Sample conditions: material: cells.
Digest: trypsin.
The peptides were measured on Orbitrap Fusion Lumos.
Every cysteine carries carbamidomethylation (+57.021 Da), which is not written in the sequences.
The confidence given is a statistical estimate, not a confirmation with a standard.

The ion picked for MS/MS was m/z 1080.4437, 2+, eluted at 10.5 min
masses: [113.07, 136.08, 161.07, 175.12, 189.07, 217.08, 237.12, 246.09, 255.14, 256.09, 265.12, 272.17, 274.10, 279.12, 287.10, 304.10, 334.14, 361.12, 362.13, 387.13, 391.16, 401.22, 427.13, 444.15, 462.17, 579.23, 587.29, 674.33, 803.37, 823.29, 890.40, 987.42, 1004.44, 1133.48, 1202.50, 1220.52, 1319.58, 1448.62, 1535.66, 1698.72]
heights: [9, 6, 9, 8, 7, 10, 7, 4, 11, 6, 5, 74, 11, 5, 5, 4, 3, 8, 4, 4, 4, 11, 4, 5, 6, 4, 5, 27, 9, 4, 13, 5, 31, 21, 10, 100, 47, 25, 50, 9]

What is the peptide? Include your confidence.
GMGDTYSEVSENSESWEPR, 99%

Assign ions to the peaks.
y10: 1220.52
y2: 272.17
y13: 1535.66
y11: 1319.58
y8: 1004.44
y5: 674.33
y12: 1448.62
y9: 1133.48
y7: 890.40
y2-NH3: 255.14
y3: 401.22
internal-GDT: 274.10
y10-H2O: 1202.50
internal-DT: 217.08
a2: 161.07
y14: 1698.72
y6: 803.37
b4: 361.12
y1: 175.12
internal-TY-CO: 237.12
b2: 189.07
immonium Y: 136.08
b5: 462.17
internal-GDT-H2O: 256.09
internal-TY: 265.12
b5-H2O: 444.15
y4: 587.29
y8-NH3: 987.42
internal-MGD: 304.10
b3: 246.09
b8-H2O: 823.29